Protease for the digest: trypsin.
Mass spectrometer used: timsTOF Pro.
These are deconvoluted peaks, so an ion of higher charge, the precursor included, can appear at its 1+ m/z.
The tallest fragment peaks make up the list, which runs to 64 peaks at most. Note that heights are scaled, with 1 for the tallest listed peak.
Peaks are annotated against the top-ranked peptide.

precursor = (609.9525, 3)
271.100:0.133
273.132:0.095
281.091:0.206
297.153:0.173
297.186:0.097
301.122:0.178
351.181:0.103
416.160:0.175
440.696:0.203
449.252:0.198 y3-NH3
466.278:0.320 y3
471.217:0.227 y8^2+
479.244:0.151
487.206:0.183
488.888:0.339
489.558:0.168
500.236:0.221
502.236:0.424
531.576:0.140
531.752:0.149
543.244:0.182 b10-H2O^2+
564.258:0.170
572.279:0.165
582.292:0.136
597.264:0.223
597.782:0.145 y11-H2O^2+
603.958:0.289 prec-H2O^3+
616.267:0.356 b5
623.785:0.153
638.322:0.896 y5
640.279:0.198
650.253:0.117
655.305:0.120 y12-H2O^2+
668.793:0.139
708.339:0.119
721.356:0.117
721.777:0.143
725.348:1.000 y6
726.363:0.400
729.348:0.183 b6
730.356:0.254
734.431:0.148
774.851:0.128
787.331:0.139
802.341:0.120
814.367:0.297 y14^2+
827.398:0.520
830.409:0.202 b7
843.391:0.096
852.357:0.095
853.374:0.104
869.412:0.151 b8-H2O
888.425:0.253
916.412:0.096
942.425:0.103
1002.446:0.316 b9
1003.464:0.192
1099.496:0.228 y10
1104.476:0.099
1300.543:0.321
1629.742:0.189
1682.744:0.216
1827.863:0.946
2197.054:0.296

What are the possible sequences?
* SLYHDITGDTSGDYRK (0.99)

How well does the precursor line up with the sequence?
-4.3 ppm, based on a calculated m/z of 609.9551.